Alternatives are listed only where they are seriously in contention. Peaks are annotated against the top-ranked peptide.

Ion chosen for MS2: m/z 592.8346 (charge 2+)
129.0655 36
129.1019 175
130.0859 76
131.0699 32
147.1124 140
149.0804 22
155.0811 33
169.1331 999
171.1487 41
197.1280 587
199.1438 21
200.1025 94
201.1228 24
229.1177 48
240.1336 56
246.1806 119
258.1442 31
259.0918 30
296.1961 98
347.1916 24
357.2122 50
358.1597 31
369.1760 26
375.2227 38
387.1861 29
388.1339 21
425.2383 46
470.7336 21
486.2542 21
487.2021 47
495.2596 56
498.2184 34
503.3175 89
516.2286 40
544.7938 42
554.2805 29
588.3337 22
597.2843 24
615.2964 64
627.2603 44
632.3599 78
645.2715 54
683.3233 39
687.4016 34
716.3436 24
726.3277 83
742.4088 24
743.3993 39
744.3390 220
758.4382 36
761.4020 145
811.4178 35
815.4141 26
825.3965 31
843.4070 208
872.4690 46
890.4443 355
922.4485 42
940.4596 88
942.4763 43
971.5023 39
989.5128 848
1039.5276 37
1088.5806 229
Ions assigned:
m/z 147.1124: y1
m/z 347.1916: y3
m/z 588.3337: y5
m/z 687.4016: y6
m/z 758.4382: y7
m/z 129.0655: b2
m/z 200.1025: b3
m/z 129.1019: y1-18
m/z 130.0859: y1-17
m/z 258.1442: y2-18
Proposed sequence: GAALNAVQIAEK
Estimated probability: 0.90
PTMs: none | Error: -1.2 ppm | Matched intensity: 11% | Bond coverage: 7 of 11 | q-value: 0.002 | Precursor neutral mass: 1183.655 Da | Residues the ladder does not order: G1-A2, L4-N5, Q8-I9, A10-E11

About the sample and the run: Species of origin: Marchantia polymorpha. enzyme=trypsin. The spectra come from Orbitrap Exploris 480, and fragmentation was by HCD.